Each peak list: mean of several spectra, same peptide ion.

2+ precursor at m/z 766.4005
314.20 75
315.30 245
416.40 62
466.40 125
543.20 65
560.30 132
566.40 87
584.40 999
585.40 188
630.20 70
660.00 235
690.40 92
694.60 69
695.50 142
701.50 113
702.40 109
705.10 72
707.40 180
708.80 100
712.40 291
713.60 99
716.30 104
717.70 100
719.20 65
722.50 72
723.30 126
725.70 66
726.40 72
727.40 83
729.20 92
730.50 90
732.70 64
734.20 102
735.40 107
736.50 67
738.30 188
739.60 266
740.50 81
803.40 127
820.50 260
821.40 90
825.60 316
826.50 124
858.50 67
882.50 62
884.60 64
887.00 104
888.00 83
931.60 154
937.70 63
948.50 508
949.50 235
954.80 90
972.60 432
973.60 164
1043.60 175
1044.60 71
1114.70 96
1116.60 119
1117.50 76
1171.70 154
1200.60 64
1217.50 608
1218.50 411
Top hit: NVM[+15.9949]QAFLQPATPAK (99%)
Formula: C68H110N18O20S | Species: Schizosaccharomyces pombe | Order taken from the database: N1-V2, P9-A10, P12-K14
Peak annotations: 315.30 -> y3, 416.40 -> y4, 543.20 -> b5-NH3, 560.30 -> b5, 566.40 -> y6-H2O, 584.40 -> y6, 585.40 -> y6 isotope, 660.00 -> y12++, 690.40 -> b6-NH3, 707.40 -> b6, 712.40 -> y7, 713.60 -> y7 isotope, 803.40 -> b7-NH3, 820.50 -> b7, 821.40 -> b7 isotope, 825.60 -> y8, 826.50 -> y8 isotope, 948.50 -> b8, 949.50 -> b8 isotope, 972.60 -> y9, 973.60 -> y9 isotope, 1043.60 -> y10, 1044.60 -> y10 isotope, 1116.60 -> b10, 1117.50 -> b10 isotope, 1171.70 -> y11, 1200.60 -> b11-NH3, 1217.50 -> b11, 1218.50 -> b11 isotope

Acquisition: The sample material stems from Schizosaccharomyces pombe. Fragmentation = CID. Fragment tolerance: 0.5 m/z.